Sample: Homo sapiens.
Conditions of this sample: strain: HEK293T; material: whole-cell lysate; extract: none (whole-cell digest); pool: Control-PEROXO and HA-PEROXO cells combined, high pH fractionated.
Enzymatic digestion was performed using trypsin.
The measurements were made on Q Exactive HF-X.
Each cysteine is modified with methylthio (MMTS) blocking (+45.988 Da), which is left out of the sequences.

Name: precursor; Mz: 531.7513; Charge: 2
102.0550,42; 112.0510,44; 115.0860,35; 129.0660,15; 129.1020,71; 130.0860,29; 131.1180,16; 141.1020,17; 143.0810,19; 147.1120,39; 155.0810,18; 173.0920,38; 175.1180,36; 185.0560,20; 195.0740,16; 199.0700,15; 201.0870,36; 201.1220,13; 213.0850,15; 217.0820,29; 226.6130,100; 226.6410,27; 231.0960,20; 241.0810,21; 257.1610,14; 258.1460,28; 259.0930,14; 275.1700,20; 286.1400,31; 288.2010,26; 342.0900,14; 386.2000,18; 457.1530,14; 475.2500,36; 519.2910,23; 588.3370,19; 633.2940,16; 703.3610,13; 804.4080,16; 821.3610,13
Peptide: EETDIAEQK
Confidence: very high, 99%
Backbone bonds with an ion: 6 of 8
Source protein: CREB-binding protein (CREBBP, Q92793)
Protein positions: 1034-1042
Measured neutral mass: 1061.488 Da
Order taken from the database: A6-E7
Labelled peaks:
147.11  y1
275.17  y2
475.25  y4
588.34  y5
703.36  y6
804.41  y7
259.09  b2
129.10  y1-H2O
130.09  y1-NH3
257.16  y2-H2O
258.15  y2-NH3
386.20  y3-H2O
241.08  b2-H2O
457.15  b4-H2O
102.06  a1
231.10  a2